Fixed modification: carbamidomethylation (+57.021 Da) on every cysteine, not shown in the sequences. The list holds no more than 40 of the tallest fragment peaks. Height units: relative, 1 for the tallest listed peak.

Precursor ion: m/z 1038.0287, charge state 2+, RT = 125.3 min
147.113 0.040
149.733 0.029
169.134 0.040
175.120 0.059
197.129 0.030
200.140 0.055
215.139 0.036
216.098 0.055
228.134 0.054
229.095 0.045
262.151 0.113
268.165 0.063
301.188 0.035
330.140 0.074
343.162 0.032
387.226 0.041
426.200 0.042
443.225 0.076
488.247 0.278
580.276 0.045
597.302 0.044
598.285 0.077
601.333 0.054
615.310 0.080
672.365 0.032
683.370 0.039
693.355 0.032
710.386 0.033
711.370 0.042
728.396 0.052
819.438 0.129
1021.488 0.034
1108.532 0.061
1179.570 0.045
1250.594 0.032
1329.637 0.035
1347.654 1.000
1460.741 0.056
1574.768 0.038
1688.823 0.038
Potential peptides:
#1 ATITNNIPAASSDFALPESR	99%
Elemental formula: C89H143N25O32
Monoisotopic mass: 2074.0331 Da
Mass error: +4.7 ppm
Share of listed intensity explained: 90%
Protein match: Signal recognition particle subunit SRP72 (srpa-72, P91240)
Location: 258-277
Precursor neutral mass: 2074.043 Da
Residues the ladder does not order: A1-T4, S12-D13, P17-E18
Peak identities: 175.120 = y1 | 262.151 = y2 | 488.247 = y4 | 601.333 = y5 | 672.365 = y6 | 819.438 = y7 | 1021.488 = y9 | 1108.532 = y10 | 1179.570 = y11 | 1250.594 = y12 | 1347.654 = y13 | 1460.741 = y14 | 1574.768 = y15 | 1688.823 = y16 | 387.226 = b4 | 615.310 = b6 | 728.396 = b7 | 1329.637 = y13-H2O | 268.165 = b3-H2O | 597.302 = b6-H2O | 598.285 = b6-NH3 | 710.386 = b7-H2O | 711.370 = b7-NH3 | 197.129 = int(TI-H2O) | 200.140 = int(NI-CO) | 215.139 = int(TI) | 216.098 = int(TN) | 228.134 = int(NI) | 229.095 = int(NN) | 330.140 = int(TNN) | 443.225 = int(ITNN)

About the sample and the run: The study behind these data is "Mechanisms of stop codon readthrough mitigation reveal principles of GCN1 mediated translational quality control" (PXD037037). Species listed for the study: Caenorhabditis elegans and Homo sapiens. The digesting enzyme was trypsin. Mass spectrometer Q Exactive HF, fragmentation HCD.